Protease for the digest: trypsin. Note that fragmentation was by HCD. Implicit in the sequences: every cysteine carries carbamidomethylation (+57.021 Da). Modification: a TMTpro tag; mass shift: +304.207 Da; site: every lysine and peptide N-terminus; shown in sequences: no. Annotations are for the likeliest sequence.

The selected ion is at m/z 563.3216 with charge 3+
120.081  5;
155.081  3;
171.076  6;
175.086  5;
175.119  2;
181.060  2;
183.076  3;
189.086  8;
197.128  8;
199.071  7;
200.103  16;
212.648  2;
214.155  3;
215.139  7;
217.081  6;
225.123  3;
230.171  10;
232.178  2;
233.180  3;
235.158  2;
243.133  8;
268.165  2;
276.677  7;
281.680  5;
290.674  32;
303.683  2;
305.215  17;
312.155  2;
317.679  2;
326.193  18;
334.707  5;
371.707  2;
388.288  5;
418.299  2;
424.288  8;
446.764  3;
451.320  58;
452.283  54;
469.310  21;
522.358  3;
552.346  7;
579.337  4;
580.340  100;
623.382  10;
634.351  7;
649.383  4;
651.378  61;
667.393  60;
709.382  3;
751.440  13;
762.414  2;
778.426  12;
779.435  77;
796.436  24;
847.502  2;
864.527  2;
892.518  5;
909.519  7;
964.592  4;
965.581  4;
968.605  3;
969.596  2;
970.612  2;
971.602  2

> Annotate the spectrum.
y1 (451.320), y3 (667.393), y4 (796.436), y5 (909.519), b1 (452.283), b2 (580.340), b3 (651.378), b4 (779.435), b5 (892.518), y2-H2O(2+) (281.680), y3-H2O (649.383), y4-H2O (778.426), b3-NH3 (634.351), b4-NH3 (762.414), a1 (424.288), a2 (552.346), a3 (623.382), a4 (751.440), a5 (864.527), ES-CO internal (189.086), ES-H2O internal (199.071), QA internal (200.103), LE-CO internal (215.139), ES internal (217.081), LE-H2O internal (225.123), LE internal (243.133), Imm-F (120.081), tag ion (305.215)

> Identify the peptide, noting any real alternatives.
#1 FQAQLESEK	99%

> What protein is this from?
TATA element modulatory factor (TMF1, P82094), residues 845 to 853.

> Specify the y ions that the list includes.
y1, y3, y4 and y5.

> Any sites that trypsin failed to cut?
The peptide contains none.